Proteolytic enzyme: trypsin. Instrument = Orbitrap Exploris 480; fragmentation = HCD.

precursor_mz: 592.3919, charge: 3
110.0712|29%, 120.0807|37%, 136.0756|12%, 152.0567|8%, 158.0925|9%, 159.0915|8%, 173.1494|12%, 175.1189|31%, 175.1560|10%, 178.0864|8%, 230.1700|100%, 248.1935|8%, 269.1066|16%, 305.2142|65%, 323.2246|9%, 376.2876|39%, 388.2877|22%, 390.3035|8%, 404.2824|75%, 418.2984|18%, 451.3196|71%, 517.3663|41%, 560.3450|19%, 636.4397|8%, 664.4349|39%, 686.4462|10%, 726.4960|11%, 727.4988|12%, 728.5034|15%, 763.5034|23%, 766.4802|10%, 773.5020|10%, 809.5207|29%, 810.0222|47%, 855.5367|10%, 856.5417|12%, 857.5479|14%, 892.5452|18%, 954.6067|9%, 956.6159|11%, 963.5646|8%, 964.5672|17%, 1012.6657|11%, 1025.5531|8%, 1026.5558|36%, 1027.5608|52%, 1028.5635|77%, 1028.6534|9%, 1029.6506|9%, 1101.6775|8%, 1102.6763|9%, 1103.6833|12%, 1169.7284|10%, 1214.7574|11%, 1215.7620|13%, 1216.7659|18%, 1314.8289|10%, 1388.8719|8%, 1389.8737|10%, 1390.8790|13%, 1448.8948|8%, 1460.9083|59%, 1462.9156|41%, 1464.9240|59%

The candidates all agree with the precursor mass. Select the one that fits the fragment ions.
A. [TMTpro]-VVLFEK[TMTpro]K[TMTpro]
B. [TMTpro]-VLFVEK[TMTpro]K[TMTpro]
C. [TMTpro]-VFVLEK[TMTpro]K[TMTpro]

Answer: B, [TMTpro]-VLFVEK[TMTpro]K[TMTpro]. b and y ions with a match: 6 for A, 8 for B and 6 for C.

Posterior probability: 99%
Ions assigned: 120.0807 is F immonium; 305.2142 is tag ion; 376.2876 is a1; 404.2824 is b1; 451.3196 is y1; 517.3663 is b2; 636.4397 is a3; 664.4349 is b3; 686.4462 is y6^2; 763.5034 is b4; 892.5452 is b5; 1012.6657 is y3